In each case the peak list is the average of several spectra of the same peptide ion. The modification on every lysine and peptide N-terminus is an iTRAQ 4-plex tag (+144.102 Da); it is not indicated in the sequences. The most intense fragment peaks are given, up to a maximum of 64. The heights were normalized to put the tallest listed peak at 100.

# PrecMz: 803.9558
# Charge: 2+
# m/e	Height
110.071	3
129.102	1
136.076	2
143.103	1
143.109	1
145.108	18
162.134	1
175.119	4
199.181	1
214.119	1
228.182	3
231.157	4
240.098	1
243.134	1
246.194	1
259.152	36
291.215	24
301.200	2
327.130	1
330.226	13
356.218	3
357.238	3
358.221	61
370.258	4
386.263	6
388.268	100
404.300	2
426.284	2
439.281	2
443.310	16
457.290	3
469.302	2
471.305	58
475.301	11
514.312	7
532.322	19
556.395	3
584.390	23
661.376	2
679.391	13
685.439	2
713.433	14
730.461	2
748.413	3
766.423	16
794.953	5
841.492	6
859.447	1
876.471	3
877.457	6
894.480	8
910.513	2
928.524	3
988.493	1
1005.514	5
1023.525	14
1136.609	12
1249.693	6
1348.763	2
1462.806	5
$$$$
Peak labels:
m/z 388.268: y2
m/z 358.221: b2
m/z 471.305: b3
m/z 259.152: b1
m/z 291.215: y1
m/z 584.390: b4
m/z 532.322: y4
m/z 145.108: cleaved tag
m/z 443.310: a3
m/z 766.423: y6
m/z 713.433: b5
m/z 1023.525: y8
m/z 330.226: a2
m/z 679.391: y5
m/z 1136.609: y9
m/z 475.301: y3
m/z 894.480: y7
m/z 514.312: y4-H2O
m/z 877.457: y7-NH3
m/z 1249.693: y10
m/z 841.492: b6
m/z 794.953: prec-H2O++
m/z 1005.514: y8-H2O
m/z 370.258: y2-H2O
m/z 231.157: a1
m/z 356.218: int IIE
m/z 928.524: b7
m/z 876.471: y7-H2O
m/z 748.413: y6-H2O
m/z 457.290: y3-H2O
m/z 556.395: a4
m/z 910.513: b7-H2O
m/z 685.439: a5
m/z 661.376: y5-H2O
m/z 1348.763: y11
m/z 243.134: int IE
Candidates:
  NVIIEQSFGSPK: 0.99
Modifications: only the fixed ones
Elemental formula: C67[13C]6H119N17[15N]2O21
Calculated monoisotopic mass: 1605.8970 Da
Matched intensity: 91%

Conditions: Species sampled: Plasmodium falciparum. How were the ions fragmented? By HCD.